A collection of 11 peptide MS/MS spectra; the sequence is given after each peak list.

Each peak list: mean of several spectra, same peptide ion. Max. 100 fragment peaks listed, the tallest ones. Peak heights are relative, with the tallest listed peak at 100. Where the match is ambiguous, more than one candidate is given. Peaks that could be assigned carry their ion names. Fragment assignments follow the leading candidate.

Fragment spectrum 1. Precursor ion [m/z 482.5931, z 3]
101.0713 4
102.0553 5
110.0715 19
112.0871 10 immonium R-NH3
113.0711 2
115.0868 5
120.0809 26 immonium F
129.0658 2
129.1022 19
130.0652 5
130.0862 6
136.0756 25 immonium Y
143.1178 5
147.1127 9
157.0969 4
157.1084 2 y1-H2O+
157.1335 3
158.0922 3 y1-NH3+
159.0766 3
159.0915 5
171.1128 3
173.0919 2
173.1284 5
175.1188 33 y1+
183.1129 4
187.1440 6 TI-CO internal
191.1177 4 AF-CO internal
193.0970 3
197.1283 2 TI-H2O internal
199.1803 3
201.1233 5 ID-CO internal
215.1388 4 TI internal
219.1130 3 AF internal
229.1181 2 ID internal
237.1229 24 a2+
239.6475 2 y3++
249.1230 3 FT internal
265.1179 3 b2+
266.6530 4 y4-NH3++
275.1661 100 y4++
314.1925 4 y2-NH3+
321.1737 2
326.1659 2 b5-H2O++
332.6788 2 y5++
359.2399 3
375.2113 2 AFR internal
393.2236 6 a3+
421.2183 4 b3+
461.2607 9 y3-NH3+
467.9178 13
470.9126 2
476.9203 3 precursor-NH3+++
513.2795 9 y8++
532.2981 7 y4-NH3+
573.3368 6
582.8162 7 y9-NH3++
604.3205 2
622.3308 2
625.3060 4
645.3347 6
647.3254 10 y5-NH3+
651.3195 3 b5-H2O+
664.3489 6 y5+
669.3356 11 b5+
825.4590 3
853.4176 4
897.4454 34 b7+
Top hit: TYRFTIDAFRR [0.99]
Matched intensity: 70% | Protein match: 3-isopropylmalate dehydratase small subunit (leuD, P30126)

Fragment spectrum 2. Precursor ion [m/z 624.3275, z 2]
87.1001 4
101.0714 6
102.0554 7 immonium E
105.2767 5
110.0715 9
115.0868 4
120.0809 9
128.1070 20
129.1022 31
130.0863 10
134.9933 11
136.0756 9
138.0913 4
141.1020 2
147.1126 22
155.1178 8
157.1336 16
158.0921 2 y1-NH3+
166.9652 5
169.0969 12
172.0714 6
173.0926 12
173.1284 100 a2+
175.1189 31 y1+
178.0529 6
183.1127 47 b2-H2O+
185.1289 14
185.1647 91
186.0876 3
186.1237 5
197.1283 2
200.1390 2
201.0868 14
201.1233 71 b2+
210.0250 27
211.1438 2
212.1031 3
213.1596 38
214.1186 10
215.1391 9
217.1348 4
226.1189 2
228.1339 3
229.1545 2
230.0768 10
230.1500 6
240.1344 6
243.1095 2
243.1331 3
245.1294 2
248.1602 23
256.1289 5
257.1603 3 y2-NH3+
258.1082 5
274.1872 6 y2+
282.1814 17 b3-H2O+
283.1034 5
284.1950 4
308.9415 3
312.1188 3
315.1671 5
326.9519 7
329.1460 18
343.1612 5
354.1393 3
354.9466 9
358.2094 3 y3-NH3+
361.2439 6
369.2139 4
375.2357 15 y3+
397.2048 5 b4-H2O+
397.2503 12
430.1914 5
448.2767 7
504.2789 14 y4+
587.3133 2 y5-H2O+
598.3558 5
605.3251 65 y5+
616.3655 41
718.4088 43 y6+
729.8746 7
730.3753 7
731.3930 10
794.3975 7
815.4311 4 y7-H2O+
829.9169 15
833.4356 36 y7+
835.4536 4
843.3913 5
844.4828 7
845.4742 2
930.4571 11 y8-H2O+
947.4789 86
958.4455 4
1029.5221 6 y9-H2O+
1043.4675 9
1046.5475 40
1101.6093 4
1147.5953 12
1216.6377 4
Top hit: VTVN(+0.98)DITETVR [0.99]
Matched intensity: 36% | Protein match: 2',3'-cyclic-nucleotide 2'-phosphodiesterase/3'-nucleotidase (cpdB, P08331)

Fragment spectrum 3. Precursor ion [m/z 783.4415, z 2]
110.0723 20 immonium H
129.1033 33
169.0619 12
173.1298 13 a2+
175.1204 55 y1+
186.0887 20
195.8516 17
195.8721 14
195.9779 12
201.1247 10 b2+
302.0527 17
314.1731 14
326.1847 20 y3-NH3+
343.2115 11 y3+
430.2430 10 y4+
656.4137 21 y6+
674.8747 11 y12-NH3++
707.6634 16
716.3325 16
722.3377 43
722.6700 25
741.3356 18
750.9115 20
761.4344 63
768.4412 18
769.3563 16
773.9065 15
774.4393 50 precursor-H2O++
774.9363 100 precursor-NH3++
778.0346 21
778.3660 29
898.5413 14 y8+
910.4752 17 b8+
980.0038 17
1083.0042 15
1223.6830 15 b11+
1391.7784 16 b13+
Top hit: TVSSHRLELLSPAR [0.90]
Matched intensity: 45% | Protein match: 23S rRNA 5-hydroxycytidine C2501 synthase (rlhA, P76104)

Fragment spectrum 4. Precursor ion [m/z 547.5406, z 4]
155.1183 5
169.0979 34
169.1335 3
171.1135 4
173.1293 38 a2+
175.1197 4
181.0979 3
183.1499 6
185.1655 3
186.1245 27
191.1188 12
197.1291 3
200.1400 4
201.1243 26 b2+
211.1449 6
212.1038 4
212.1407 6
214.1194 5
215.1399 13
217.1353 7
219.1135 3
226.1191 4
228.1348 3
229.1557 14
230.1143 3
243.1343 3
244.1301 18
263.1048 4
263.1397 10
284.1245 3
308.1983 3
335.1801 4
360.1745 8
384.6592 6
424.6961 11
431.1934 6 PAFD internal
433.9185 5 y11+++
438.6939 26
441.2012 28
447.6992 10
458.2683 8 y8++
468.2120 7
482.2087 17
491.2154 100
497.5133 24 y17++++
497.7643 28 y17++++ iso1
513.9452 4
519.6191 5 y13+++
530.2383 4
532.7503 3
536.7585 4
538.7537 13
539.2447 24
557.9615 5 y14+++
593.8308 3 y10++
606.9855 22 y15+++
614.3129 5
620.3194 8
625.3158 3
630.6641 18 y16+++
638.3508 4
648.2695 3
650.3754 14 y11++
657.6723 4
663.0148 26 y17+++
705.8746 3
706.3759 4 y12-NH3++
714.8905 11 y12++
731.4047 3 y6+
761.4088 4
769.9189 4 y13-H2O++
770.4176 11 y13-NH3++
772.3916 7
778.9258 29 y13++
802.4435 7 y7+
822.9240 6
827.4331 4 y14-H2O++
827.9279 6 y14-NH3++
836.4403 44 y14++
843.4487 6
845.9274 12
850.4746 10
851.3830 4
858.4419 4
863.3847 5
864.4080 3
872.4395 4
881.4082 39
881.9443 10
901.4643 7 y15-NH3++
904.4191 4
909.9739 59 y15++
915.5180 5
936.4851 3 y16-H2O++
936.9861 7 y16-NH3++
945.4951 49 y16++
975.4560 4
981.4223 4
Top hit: VTPAFDQEIRDIAEREGLK [0.99]
Matched intensity: 42%

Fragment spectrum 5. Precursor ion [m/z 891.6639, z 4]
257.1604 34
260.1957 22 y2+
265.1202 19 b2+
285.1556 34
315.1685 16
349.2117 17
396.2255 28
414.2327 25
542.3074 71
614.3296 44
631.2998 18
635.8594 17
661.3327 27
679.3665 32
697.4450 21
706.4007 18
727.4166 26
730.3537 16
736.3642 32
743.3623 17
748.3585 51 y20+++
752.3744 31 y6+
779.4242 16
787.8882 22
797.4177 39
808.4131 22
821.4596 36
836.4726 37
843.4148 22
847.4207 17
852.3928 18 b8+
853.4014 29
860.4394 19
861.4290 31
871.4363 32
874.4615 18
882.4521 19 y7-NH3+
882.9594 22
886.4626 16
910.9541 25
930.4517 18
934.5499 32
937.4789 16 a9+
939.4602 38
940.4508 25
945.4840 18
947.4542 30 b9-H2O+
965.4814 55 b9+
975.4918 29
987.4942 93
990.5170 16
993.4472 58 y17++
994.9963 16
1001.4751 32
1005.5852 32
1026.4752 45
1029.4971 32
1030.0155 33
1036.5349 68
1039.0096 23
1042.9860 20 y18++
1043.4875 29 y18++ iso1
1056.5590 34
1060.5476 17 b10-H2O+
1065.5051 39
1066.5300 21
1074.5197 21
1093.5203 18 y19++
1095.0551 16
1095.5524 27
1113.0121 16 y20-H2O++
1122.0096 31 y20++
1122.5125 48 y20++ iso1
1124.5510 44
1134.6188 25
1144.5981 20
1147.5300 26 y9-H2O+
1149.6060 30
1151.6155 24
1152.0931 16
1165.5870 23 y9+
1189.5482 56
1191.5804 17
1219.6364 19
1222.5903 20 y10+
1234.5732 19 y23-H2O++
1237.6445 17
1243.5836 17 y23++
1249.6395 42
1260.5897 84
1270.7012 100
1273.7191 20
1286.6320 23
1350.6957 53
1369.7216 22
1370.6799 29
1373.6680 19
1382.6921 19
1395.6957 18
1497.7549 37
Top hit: TYGSNSELLLGN(+0.98)AGTVSDLGEDFGHEFYEAELK [0.90]
Matched intensity: 20% | Protein match: Aerobic glycerol-3-phosphate dehydrogenase (glpD, P13035)

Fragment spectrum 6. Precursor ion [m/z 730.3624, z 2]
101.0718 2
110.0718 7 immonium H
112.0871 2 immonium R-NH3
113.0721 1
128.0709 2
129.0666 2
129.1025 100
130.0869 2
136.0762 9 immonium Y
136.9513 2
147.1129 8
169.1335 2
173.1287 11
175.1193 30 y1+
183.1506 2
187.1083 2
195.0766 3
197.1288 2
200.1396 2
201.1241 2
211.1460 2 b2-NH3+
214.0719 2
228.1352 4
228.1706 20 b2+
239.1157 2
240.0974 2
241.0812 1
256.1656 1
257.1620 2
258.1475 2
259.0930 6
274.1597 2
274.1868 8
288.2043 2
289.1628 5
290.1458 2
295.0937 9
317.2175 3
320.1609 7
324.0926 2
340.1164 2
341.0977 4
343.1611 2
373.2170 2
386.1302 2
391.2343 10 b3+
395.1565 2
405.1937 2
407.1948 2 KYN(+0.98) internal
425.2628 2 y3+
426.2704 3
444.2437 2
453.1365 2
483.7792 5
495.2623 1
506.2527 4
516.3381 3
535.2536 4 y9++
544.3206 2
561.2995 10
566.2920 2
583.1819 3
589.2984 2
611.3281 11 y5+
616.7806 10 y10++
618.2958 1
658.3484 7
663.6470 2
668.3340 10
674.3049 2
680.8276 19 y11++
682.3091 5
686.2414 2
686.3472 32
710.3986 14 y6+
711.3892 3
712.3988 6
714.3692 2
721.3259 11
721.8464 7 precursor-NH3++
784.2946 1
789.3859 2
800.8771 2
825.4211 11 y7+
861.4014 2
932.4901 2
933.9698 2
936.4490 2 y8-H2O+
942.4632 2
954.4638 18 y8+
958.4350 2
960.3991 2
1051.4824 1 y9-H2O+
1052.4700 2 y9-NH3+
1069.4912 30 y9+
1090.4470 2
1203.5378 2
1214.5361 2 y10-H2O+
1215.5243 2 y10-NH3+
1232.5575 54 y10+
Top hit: VKYN(+0.98)EDVGELHR [0.99]
Matched intensity: 43% | Protein match: Tellurite methyltransferase (tehB, P25397)

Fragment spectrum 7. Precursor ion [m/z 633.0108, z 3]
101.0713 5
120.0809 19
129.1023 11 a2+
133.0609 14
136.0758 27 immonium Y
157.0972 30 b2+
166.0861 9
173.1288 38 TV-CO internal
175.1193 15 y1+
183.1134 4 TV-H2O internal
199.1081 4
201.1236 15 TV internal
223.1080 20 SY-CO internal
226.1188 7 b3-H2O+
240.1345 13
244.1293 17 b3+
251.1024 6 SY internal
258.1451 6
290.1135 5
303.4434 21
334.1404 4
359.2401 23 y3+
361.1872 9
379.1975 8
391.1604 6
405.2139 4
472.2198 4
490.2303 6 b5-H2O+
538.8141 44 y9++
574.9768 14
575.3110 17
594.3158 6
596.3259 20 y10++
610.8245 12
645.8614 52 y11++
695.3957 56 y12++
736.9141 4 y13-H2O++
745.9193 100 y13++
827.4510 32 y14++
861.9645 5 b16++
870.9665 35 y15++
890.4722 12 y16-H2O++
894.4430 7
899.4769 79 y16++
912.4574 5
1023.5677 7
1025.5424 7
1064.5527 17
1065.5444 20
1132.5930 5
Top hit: VGSYTVVDALVRYDLAR [0.99]
Matched intensity: 73% | Protein match: Ferrichrome outer membrane transporter/phage receptor (fhuA, P06971)

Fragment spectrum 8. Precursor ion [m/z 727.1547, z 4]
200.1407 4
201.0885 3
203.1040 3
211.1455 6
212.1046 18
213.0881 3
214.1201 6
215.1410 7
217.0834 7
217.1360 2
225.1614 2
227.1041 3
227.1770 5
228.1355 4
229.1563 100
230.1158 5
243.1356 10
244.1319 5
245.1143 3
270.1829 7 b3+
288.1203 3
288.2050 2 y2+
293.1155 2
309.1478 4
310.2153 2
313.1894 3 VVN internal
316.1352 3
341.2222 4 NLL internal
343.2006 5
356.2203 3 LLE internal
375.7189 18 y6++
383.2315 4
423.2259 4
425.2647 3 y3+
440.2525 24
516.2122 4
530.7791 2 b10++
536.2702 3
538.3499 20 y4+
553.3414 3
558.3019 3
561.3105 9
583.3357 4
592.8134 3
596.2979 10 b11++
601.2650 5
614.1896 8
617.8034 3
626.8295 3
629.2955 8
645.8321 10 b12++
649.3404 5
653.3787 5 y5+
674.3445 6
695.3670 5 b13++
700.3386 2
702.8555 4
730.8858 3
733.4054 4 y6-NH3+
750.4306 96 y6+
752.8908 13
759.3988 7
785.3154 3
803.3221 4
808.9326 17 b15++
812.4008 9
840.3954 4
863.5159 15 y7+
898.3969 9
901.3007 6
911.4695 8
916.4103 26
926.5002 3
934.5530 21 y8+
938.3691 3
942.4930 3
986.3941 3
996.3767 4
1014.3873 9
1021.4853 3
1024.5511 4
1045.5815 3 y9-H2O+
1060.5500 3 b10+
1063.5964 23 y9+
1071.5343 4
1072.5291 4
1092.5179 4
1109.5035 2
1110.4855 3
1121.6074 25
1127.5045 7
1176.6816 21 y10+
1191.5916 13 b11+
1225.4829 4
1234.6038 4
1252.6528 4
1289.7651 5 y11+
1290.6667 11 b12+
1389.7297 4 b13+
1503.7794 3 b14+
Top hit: VGLYEAVRDGMVVNLLLEAIPDLHLR [0.99]
Matched intensity: 40% | Protein match: o-succinylbenzoate synthase (menC, P29208)

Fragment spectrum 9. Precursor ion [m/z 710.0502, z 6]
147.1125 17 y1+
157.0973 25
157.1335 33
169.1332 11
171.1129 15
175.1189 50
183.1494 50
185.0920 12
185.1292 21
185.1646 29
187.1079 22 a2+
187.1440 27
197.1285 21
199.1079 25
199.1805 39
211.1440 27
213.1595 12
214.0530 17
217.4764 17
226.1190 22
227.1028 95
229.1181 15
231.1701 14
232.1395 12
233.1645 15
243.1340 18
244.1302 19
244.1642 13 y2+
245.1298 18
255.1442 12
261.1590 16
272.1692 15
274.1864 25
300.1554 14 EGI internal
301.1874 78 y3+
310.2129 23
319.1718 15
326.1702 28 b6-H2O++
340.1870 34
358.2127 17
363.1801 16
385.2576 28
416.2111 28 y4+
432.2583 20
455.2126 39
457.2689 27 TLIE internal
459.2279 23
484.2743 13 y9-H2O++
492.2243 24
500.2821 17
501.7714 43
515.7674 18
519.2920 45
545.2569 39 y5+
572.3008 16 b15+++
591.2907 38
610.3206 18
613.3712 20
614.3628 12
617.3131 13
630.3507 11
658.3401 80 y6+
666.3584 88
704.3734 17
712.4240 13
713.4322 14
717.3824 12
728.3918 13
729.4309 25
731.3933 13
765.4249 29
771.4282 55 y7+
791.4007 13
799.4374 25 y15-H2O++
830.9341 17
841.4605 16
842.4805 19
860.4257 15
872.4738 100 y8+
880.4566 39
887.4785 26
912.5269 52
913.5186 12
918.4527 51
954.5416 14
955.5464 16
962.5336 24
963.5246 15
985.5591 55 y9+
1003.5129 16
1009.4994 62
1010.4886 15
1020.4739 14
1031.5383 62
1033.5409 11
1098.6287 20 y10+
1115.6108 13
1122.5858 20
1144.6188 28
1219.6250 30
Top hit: VDAFVHTVEQYVTKPVDAKIQDRFAEGILLTLIEDGPK [0.90]
Matched intensity: 24% | Protein match: NADPH-dependent aldehyde reductase YqhD (yqhD, Q46856)

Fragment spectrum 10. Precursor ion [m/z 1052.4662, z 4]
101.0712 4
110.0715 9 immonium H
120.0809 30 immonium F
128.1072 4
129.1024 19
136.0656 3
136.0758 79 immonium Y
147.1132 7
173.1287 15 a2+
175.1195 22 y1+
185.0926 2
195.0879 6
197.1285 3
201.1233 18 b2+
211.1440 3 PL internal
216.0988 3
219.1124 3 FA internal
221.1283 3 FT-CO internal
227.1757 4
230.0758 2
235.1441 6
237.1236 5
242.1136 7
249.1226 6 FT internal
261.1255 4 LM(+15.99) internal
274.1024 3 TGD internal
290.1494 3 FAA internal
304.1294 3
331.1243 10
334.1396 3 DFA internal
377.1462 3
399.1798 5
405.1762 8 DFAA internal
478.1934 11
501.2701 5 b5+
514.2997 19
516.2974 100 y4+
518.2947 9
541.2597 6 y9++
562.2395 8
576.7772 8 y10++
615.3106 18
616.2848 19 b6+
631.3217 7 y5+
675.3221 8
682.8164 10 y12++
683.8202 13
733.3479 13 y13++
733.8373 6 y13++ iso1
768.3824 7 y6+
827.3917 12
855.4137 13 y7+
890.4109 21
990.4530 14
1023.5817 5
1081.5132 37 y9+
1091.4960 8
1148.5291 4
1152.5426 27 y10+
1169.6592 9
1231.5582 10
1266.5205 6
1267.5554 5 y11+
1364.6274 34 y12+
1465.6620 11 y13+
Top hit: VTGDKN(+0.98)PDYTGTYVFTN(+0.98)DFAALM(+15.99)SDTPDAPESHDPLMR [0.90]
Matched intensity: 66% | Protein match: Galactose-1-phosphate uridylyltransferase (galT, P09148)

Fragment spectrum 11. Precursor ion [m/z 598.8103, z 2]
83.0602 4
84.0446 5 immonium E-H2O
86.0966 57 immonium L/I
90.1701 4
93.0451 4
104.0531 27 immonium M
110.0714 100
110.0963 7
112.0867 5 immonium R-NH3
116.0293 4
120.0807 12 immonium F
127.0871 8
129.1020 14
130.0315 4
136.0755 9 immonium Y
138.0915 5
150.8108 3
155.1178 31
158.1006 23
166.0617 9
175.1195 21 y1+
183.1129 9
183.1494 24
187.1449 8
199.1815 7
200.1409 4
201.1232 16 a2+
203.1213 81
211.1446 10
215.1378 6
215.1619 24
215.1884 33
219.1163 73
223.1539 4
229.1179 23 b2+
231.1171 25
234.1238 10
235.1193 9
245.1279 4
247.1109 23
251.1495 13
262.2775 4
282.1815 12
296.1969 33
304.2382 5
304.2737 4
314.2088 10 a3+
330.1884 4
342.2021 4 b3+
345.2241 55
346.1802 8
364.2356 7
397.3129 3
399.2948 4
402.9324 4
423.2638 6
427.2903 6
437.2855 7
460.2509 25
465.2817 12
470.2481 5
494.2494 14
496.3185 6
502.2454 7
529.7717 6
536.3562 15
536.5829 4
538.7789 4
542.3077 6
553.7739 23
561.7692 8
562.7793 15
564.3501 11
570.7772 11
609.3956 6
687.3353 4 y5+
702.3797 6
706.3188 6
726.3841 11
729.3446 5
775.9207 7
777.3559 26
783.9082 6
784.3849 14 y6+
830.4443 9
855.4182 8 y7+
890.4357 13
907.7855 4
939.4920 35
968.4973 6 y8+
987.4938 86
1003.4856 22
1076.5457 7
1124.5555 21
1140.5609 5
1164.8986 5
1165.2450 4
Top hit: VEIAPFAYMR [0.90]
Matched intensity: 15% | Protein match: Protein PhoH (phoH, P0A9K1)

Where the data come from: Sample from Escherichia coli. The data were collected using HCD fragmentation.